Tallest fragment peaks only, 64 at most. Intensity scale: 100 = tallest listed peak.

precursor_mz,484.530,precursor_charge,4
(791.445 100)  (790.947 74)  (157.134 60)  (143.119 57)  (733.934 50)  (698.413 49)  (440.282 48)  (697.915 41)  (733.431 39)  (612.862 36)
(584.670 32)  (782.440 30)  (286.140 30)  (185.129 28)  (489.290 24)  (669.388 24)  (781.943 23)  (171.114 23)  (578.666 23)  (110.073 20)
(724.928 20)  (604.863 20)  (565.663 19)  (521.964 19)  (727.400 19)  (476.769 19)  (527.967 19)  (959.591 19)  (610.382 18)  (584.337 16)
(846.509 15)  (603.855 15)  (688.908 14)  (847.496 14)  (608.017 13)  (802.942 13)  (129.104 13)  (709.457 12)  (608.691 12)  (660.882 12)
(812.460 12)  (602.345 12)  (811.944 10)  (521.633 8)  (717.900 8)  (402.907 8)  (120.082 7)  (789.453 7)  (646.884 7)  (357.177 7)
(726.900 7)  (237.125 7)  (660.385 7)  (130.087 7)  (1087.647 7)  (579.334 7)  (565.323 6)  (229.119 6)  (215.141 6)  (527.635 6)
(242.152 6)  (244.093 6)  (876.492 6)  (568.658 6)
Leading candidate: LAGLDAGLHQ[Deamidated]LHVRLHAL, probable
Molecular formula: C87H143N27O23
Intensity explained: 55%
Bond coverage: 8 of 17
Precursor neutral mass: 1934.091 Da
Residues the ladder does not order: G7-L8, Q10-L18
Ion assignments:
1087.65  y(9)
612.86  y(10)^2
697.92  y(12)^2
733.43  y(13)^2
489.29  y(13)^3
790.95  y(14)^2
527.64  y(14)^3
847.50  y(15)^2
565.32  y(15)^3
584.34  y(16)^3
608.02  y(17)^3
185.13  b(2)
242.15  b(3)
660.88  y(11)-NH3^2
724.93  y(13)-NH3^2
781.94  y(14)-H2O^2
782.44  y(14)-NH3^2
789.45  b(15)-H2O^2
157.13  a(2)
244.09  internal DAG
110.07  imm. H
584.67  y(16)^3 13C
698.41  y(12)^2 13C
733.93  y(13)^2 13C
791.45  y(14)^2 13C

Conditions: Derived from Homo sapiens. Ions fragmented via HCD.